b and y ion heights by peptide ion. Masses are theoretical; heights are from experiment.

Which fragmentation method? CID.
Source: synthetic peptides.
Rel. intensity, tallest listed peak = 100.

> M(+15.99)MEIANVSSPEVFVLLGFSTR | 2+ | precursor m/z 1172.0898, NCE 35
363.199 6 y3
408.126 6 b3
510.267 8 y4
521.210 8 b4
567.289 40 y5
592.247 6 b5
680.373 36 y6
706.290 8 b6
769.914 6 y14(2+)
793.457 43 y7
805.358 42 b7
876.470 17 y16(2+)
892.525 32 y8
911.989 11 y17(2+)
968.531 19 y18(2+)
979.422 23 b9
1033.052 2 y19(2+)
1039.594 47 y9
1076.475 2 b10
1098.572 6 y20(2+)
1138.662 13 y10
1267.704 6 y11
1304.586 15 b12
1364.757 79 y12
1451.789 36 y13
1538.821 100 y14
1550.723 8 b14
1637.890 13 y15
1663.807 4 b15
1751.933 11 y16
1776.891 4 b16
1822.970 9 y17
1833.912 2 b17

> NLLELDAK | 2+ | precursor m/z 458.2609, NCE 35
218.150 4 y2
228.134 31 b2
333.177 2 y3
341.218 16 b3
401.239 2 y7(2+)
446.261 7 y4
470.261 3 b4
575.304 29 y5
583.345 1 b5
688.388 100 y6
698.372 4 b6

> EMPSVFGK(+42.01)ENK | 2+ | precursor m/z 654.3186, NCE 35
261.156 4 y2
390.198 2 y3
475.751 1 y8(2+)
524.244 100 b9(2+)
544.244 4 b5
560.304 2 y4
581.266 1 b10(2+)
589.797 2 y10(2+)
617.325 16 y5
691.312 3 b6
764.394 27 y6
863.462 3 y7
918.439 1 b8
950.494 2 y8
1047.547 18 y9
1161.525 5 b10

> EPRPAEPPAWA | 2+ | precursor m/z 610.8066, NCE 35
276.134 7 y2
383.204 14 b3
437.725 2 b8(2+)
444.224 5 y4
480.257 2 b4
497.759 3 y9(2+)
541.277 66 y5
546.285 4 y10(2+)
551.294 5 b5
566.283 100 b10(2+)
670.320 5 y6
680.336 26 b6
777.389 2 b7
838.409 5 y8
945.479 11 b9

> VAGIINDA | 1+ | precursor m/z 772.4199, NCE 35
228.134 7 b3
319.125 6 y3
341.218 32 b4
432.209 41 y4
454.302 57 b5
545.293 7 y5
568.345 32 b6
602.314 30 y6
673.352 5 y7
683.372 100 b7

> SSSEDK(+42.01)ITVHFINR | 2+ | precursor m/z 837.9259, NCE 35
289.162 6 y2
402.246 11 y3
500.290 1 y8(2+)
506.173 4 b5
549.314 41 y4
585.343 30 y9(2+)
642.857 11 y10(2+)
676.278 9 b6
686.373 100 y5
707.378 9 y11(2+)
750.894 24 y12(2+)
785.442 29 y6
789.362 13 b7
794.410 5 y13(2+)
886.489 86 y7
890.410 4 b8
989.479 5 b9
999.573 31 y8
1126.537 23 b10
1169.679 11 y9
1273.606 11 b11
1284.706 6 y10
1386.690 10 b12
1500.781 5 y12

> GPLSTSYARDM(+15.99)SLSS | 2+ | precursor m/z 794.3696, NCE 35
268.166 5 b3
306.166 1 y3
355.198 7 b4
393.198 6 y4
441.703 2 y8(2+)
456.245 2 b5
523.235 1 y9(2+)
524.757 7 b10(2+)
540.233 8 y5
543.277 6 b6
566.751 2 y10(2+)
598.274 7 b11(2+)
641.790 19 b12(2+)
655.260 11 y6
660.790 14 y12(2+)
698.332 100 b13(2+)
706.341 11 b7
717.332 4 y13(2+)
741.848 99 b14(2+)
765.859 8 y14(2+)
777.378 19 b8
811.361 29 y7
882.399 40 y8
933.479 31 b9
1045.462 37 y9
1048.506 18 b10
1132.494 39 y10
1195.541 28 b11
1233.542 28 y11
1282.573 12 b12
1320.574 27 y12
1395.657 12 b13
1433.658 5 y13

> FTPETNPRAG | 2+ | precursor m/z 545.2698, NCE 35
249.123 4 b2
400.230 4 y4
421.212 100 y8(2+)
472.235 3 b8(2+)
507.754 6 b9(2+)
514.273 13 y5
615.321 3 y6
690.309 1 b6
841.416 14 y8

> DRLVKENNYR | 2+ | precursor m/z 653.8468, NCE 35
371.216 1 b6(2+)
428.238 8 b7(2+)
484.288 61 b4
485.259 8 b8(2+)
566.268 2 y4
566.791 1 b9(2+)
596.333 2 y9(2+)
823.406 100 y6
922.474 1 y7
1132.575 7 b9

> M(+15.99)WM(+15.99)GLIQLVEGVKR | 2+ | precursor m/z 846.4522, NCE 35
303.214 27 y2
334.122 18 b2
402.282 9 y3
459.304 55 y4
464.782 9 y8(2+)
481.157 9 b3
588.346 73 y5
606.377 18 y11(2+)
651.263 27 b5
679.895 27 y12(2+)
687.415 64 y6
759.396 36 b13(2+)
764.347 55 b6
772.935 36 y13(2+)
800.499 100 y7
892.406 18 b7
928.557 91 y8
1005.490 18 b8
1041.641 82 y9
1104.558 27 b9
1154.726 18 y10
1211.747 64 y11
1233.601 18 b10
1358.782 18 y12
1389.691 18 b12
1517.786 18 b13

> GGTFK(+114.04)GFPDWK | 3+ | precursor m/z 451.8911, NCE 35
216.098 1 b3
273.140 46 y4(2+)
303.156 2 b5(2+)
331.666 1 b6(2+)
333.192 14 y2
346.674 4 y5(2+)
363.166 4 b4
375.184 2 y6(2+)
405.201 55 b7(2+)
496.253 4 y7(2+)
511.241 5 b9(2+)
545.272 100 y4
569.788 5 y8(2+)
605.304 2 b5
620.311 7 y9(2+)
662.326 3 b6
692.340 2 y5
749.362 4 y6
809.394 8 b7